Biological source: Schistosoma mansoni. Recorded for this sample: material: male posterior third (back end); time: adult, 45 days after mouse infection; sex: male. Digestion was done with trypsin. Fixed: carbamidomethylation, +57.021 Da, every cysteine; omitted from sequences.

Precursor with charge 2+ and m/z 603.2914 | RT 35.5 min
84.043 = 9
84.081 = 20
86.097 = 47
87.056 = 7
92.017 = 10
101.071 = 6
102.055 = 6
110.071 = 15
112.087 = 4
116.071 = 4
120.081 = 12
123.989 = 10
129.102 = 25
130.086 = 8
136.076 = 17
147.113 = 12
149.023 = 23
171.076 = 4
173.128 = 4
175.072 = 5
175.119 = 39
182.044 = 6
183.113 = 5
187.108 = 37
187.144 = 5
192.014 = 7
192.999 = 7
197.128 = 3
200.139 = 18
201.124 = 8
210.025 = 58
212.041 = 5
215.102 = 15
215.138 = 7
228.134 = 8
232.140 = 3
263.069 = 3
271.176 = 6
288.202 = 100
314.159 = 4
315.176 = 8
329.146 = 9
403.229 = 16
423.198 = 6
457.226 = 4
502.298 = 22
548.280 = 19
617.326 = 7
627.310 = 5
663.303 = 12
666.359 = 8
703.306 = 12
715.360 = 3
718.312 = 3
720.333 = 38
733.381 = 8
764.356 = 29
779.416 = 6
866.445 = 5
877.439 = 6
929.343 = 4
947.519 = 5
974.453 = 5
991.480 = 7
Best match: DVNLTDSNATR 0.99
Modified residues: none
Formula: C47H80N16O21
Error: -0.1 ppm
Explained intensity: 28%
Measured neutral mass: 1204.568 Da
Residues whose order the peaks leave open: D1-V2, S7-T10
What each peak is: imm L/I = 86.10, imm N = 87.06, imm R-17 = 112.09, y1 = 175.12, a2 = 187.11, b2 = 215.10, b3 = 329.15, y5 = 548.28, y6 = 663.30, y7 = 764.36, y8 = 877.44, y9-17 = 974.45, y9 = 991.48